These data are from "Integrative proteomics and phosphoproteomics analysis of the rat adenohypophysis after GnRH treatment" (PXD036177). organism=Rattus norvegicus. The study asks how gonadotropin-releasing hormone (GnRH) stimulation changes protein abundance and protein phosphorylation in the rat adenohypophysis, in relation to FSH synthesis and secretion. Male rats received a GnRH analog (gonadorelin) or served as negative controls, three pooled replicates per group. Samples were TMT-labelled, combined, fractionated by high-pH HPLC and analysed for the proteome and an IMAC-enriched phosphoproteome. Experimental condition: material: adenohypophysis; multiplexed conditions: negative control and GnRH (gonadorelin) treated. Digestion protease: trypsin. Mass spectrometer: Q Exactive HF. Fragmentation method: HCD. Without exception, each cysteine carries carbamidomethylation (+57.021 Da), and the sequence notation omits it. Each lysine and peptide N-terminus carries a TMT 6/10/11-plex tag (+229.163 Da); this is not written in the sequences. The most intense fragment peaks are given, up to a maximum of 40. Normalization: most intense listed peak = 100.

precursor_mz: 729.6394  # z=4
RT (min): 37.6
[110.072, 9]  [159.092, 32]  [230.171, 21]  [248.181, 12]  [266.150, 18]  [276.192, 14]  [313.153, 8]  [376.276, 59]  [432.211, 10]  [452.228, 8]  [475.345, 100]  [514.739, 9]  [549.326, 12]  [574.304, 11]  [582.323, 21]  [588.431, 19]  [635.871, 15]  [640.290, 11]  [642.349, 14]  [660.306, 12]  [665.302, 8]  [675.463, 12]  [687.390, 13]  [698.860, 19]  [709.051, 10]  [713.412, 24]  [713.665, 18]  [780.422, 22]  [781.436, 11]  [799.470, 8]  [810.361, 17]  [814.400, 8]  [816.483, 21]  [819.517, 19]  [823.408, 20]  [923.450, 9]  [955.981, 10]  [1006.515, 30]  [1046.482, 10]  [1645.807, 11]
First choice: HSQPTPEPQSPTEPPAWGSSIVK
Confidence: strong, 90%
Competing matches: none
Formula: C125[13C]8H205N31[15N]2O40
Calculated mass: 2914.5231 Da
Explained intensity: 62%
Backbone bonds with an ion: 10 of 22
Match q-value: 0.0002
Measured neutral mass: 2914.528 Da
Order taken from the database: H1-Q3, P4-T5, P6-E7, P8-E13, P14-A16, G18-S19
Assigned peaks: 475.345 [y2] | 376.276 [y1] | 159.092 [Imm-W] | 1006.515 [b7] | 780.422 [b5] | 230.171 [whole tag] | 582.323 [b3] | 823.408 [b13²⁺] | 588.431 [y3] | 819.517 [y6] | 266.150 [int(PPA)] | 635.871 [y10²⁺] | 675.463 [y4] | 1645.807 [b13] | 955.981 [b16²⁺] | 110.072 [Imm-H] | 452.228 [int(PPAW)] | 313.153 [int(SQP)] | 814.400 [b13-H2O²⁺]